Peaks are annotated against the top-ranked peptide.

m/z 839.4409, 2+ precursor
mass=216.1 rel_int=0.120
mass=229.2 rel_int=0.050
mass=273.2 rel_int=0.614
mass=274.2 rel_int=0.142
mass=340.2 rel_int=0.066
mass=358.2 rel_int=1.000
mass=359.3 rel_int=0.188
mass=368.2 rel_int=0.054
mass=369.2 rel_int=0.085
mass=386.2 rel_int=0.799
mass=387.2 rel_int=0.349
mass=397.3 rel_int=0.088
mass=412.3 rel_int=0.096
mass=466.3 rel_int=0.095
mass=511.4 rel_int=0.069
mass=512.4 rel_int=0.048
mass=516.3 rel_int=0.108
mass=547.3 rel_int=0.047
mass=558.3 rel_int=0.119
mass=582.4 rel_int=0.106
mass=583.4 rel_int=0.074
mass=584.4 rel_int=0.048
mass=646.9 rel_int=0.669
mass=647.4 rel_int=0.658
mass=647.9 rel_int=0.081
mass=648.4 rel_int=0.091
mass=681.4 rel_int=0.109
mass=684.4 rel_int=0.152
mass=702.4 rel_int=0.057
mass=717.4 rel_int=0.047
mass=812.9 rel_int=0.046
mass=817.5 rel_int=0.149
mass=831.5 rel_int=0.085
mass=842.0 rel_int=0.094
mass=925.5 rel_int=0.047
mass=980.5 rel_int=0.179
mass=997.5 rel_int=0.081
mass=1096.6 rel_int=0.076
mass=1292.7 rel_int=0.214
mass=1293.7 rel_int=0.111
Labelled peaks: [(547.3, "y5"), (997.5, "y9"), (1096.6, "y10"), (1292.7, "y12"), (646.9, "y12^2"), (216.1, "b2"), (273.2, "b3"), (386.2, "b4"), (582.4, "b6"), (681.4, "b7"), (980.5, "y9-NH3"), (368.2, "b4-H2O"), (369.2, "b4-NH3"), (466.3, "b5-NH3"), (358.2, "a4"), (1293.7, "y12 iso1")]
Matches: {"SQGIPVVTAYDTLGEK": "80%"}
Neutral mass: 1676.867 Da

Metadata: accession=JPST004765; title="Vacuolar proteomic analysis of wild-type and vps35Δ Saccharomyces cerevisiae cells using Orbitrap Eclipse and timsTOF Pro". The sample derives from Saccharomyces cerevisiae. Protease for the digest: trypsin. Expect fragment mass errors of up to 0.5 m/z.